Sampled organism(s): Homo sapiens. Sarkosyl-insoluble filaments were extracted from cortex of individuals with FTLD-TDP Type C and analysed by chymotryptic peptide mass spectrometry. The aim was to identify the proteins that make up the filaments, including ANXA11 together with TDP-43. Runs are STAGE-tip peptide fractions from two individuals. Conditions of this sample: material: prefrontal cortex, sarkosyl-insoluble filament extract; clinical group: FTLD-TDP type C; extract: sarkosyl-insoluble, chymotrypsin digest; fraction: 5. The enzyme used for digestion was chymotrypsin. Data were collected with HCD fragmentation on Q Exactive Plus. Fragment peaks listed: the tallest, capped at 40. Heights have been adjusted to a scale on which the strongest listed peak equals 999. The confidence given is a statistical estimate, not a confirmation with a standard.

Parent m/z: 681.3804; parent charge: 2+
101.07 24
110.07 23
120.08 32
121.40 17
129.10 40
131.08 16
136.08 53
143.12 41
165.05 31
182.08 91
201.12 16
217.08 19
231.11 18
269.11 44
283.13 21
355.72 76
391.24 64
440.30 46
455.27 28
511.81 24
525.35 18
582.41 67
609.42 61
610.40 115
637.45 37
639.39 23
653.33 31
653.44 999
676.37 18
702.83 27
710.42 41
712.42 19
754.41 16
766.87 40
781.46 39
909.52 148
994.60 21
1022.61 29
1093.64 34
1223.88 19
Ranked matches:
#1 RAVVVNAAQLASY: high, 99%
Precursor mass error: -0.0 ppm
Share of listed intensity explained: 29%
Bond coverage: 8 of 12
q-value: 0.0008
Protein: Mitochondrial 2-oxoglutarate/malate carrier protein (SLC25A11, Q02978)
Location: 190-202
Taxon: Homo sapiens
Precursor neutral mass: 1360.746 Da
Specificity: one end was not made by the enzyme
Residues the ladder does not order: R1-V5
Identified fragments: 182.08: y1 | 269.11: y2 | 525.35: b5 | 639.39: b6 | 710.42: b7 | 355.72: b7++ | 781.46: b8 | 391.24: b8++ | 909.52: b9 | 455.27: b9++ | 1022.61: b10 | 511.81: b10++ | 1093.64: b11 | 101.07: Imm-Q | 136.08: Imm-Y